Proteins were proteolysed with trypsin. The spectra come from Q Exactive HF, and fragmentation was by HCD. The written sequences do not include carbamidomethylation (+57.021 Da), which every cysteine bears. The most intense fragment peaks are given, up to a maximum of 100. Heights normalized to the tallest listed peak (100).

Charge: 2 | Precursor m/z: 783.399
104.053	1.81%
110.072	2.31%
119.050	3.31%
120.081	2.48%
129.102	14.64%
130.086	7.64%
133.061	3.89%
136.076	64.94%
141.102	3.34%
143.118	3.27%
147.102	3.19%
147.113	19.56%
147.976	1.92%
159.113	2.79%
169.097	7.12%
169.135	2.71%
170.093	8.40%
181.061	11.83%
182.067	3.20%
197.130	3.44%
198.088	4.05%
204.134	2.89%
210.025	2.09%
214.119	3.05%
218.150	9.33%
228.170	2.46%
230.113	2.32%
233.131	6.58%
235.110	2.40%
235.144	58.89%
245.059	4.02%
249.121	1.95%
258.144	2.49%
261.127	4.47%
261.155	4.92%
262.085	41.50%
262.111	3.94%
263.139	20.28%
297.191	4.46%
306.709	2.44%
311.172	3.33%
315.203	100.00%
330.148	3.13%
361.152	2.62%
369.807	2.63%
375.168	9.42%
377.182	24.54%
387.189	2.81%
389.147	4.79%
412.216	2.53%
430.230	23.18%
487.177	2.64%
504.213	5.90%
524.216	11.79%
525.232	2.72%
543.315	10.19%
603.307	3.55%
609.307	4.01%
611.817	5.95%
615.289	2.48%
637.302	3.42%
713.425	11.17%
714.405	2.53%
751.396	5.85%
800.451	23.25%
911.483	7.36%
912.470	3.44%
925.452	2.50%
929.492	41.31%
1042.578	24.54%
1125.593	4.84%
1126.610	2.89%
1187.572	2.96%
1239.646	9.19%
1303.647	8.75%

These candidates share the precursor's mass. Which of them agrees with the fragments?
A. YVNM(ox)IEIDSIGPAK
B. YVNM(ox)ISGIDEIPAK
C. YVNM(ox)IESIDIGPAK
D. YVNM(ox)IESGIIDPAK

Option D, YVNM(ox)IESGIIDPAK. b and y ions that find a matching peak: 11 for A, 10 for B, 12 for C and 14 for D.

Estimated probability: 99%
Marked peaks:
m/z 104.053: imm M
m/z 129.102: y1-H2O
m/z 130.086: y1-NH3
m/z 136.076: imm Y
m/z 141.102: internal PA-CO
m/z 147.113: y1
m/z 169.097: internal PA
m/z 214.119: internal VN
m/z 218.150: y2
m/z 233.131: internal M(ox)I-CO
m/z 235.144: a2
m/z 258.144: internal SGI
m/z 261.127: internal M(ox)I
m/z 262.085: internal NM(ox)
m/z 263.139: b2
m/z 297.191: y3-H2O
m/z 315.203: y3
m/z 361.152: internal VNM(ox)
m/z 375.168: internal NM(ox)I
m/z 377.182: b3
m/z 387.189: internal IESG
m/z 412.216: y4-H2O
m/z 430.230: y4
m/z 504.213: internal NM(ox)IE
m/z 524.216: b4
m/z 543.315: y5
m/z 609.307: a5
m/z 637.302: b5
m/z 713.425: y7
m/z 751.396: p-CH4SO++
m/z 800.451: y8
m/z 911.483: y9-H2O
m/z 912.470: y9-NH3
m/z 929.492: y9
m/z 1042.578: y10
m/z 1303.647: y12